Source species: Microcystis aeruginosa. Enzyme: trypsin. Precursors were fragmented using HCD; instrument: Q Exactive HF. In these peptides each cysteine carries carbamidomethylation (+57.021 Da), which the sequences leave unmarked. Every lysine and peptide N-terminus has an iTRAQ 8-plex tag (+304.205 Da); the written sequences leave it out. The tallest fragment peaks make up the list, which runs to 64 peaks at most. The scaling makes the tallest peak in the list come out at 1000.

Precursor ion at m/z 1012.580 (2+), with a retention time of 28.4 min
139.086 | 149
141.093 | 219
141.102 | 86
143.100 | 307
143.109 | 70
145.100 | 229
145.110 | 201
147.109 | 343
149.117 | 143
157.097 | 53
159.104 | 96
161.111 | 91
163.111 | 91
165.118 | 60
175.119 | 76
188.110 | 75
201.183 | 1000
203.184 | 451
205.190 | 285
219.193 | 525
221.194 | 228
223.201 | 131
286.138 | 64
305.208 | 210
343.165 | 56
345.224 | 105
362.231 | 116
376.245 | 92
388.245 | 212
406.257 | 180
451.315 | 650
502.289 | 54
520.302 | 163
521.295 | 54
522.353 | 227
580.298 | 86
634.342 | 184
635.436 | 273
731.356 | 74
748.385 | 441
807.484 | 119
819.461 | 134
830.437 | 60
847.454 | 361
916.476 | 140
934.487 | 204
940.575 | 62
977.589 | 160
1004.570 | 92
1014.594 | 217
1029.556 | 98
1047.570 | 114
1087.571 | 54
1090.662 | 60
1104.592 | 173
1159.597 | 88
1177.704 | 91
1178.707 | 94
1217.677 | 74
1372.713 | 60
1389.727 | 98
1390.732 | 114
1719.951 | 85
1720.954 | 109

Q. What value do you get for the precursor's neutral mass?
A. 2023.145 Da; that is (m/z − 1.00728) times 2.

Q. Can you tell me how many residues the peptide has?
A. The peptide has 14 residues.

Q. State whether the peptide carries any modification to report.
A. Modifications to report: none.

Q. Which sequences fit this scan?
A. TNNNVSLGLGDLAK
Confidence: 0.99

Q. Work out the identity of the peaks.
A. {"y1": 451.32, "b4": 748.39, "b5": 847.45, "y3": 635.44, "y2": 522.35, "b6": 934.49, "b3": 634.34, "b1": 406.26, "b8": 1104.59, "b2": 520.30, "y7": 977.59, "b6-H2O": 916.48, "a5": 819.46, "y5": 807.48, "b7": 1047.57, "b11 iso1": 1390.73, "b7-H2O": 1029.56, "b11": 1389.73, "y9 iso1": 1178.71, "y9": 1177.70, "b9": 1217.68, "b4-NH3": 731.36, "LGD internal": 286.14, "b5-NH3": 830.44, "y8": 1090.66, "b2-H2O": 502.29, "b8-NH3": 1087.57}

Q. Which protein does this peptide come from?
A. Photosystem II extrinsic protein V (psbV, B0JSW0), residues 74 to 87.

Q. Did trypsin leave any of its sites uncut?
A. No missed cleavages.

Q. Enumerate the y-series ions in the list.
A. y1, y2, y3, y5, y7, y8 and y9.

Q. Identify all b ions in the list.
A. b1, b2, b3, b4, b5, b6, b7, b8, b9 and b11.